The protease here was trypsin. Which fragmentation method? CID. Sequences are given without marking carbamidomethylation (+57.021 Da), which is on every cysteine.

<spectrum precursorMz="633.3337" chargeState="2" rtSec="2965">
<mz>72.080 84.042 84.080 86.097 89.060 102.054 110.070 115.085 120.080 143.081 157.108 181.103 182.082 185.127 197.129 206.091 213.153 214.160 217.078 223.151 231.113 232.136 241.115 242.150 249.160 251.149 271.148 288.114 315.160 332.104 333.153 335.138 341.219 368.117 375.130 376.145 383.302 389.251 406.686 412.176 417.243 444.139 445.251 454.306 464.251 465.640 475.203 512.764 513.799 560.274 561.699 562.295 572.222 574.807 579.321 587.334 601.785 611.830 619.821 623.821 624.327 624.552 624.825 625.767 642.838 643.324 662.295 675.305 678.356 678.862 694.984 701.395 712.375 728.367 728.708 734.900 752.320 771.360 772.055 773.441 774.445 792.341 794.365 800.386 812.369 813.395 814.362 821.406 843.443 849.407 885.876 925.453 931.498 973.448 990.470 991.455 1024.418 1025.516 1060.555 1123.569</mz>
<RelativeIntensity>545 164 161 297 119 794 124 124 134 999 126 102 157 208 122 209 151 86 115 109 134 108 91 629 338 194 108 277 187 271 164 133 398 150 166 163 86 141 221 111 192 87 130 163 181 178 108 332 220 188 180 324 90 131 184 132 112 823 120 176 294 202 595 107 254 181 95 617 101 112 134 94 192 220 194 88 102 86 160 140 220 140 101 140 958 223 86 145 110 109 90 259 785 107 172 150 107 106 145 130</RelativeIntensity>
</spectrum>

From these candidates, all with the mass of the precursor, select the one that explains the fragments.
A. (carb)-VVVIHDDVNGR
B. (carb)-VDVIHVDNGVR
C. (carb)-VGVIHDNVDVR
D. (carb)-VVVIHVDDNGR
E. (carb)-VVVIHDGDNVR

Final answer: A, (carb)-VVVIHDDVNGR. Looking at matched b and y ions, we get 15 for A, 6 for B, 3 for C, 12 for D and 12 for E.

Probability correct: 90%
Explained peaks: {"72.08": "imm. V", "86.10": "imm. L/I", "110.07": "imm. H", "115.09": "a1", "143.08": "b1", "157.11": "y1-18", "232.14": "y2", "242.15": "b2", "341.22": "b3", "368.12": "int. HDD", "406.69": "y7(2+)", "445.25": "y4", "454.31": "b4", "512.76": "y9(2+)", "560.27": "y5", "562.30": "y10(2+)", "624.33": "p-18(2+)", "624.83": "p-17(2+)", "675.31": "y6", "794.37": "y7-18", "812.37": "y7", "821.41": "b7", "925.45": "y8", "1123.57": "y10"}